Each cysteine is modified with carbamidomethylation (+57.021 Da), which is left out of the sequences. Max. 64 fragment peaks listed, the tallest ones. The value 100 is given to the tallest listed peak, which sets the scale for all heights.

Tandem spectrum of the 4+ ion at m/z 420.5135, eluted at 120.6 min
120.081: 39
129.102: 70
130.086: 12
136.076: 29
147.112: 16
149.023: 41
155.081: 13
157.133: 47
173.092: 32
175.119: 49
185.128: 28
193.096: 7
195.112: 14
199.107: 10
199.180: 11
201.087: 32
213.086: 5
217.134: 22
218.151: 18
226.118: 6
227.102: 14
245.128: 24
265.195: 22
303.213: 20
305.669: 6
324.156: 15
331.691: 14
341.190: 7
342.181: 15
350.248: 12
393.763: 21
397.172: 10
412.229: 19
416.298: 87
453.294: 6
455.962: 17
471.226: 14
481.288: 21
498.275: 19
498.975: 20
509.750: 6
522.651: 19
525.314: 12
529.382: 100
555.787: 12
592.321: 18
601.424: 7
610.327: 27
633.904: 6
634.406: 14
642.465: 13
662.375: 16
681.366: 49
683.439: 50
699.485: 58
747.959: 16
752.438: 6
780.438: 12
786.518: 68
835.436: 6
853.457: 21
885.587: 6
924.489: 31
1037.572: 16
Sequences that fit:
#1 IAEVRPQVSGIILKR (almost certain)
Modified residues: none; Backbone bonds with an ion: 12 of 14; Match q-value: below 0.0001; Protein match: Multidrug efflux pump subunit AcrA (acrA, P0AE07); Residues: 65-79; Species: Escherichia coli
Peaks accounted for: 175.119 = y1 +R | 303.213 = y2 +K | 416.298 = y3 +L | 529.382 = y4 +I | 265.195 = y4²⁺ | 642.465 = y5 +I | 699.485 = y6 +G | 350.248 = y6²⁺ | 786.518 = y7 +S | 393.763 = y7²⁺ | 885.587 = y8 +V | 633.904 = y11²⁺ +RPQ | 683.439 = y12²⁺ +V | 455.962 = y12³⁺ | 747.959 = y13²⁺ +E | 498.975 = y13³⁺ | 522.651 = y14³⁺ +A | 185.128 = b2 +IA | 1037.572 = b10 | 157.133 = a2 | 173.092 = int. AE-CO | 201.087 = int. AE | 226.118 = int. PQ | 481.288 = int. VRPQ

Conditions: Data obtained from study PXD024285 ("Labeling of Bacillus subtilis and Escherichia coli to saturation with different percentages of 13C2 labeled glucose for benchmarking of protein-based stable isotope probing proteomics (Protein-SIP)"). The study's record names Escherichia coli and Bacillus subtilis subsp. subtilis 6051-HGW. Conditions of this sample: strain: K12; material: cells; medium: M9 minimal medium with glucose; treatment: glucose-2-13C labeling; dose: 0% 13C2 glucose (natural abundance). Enzyme: trypsin. MS2 spectra: HCD, acquired on Q Exactive Plus.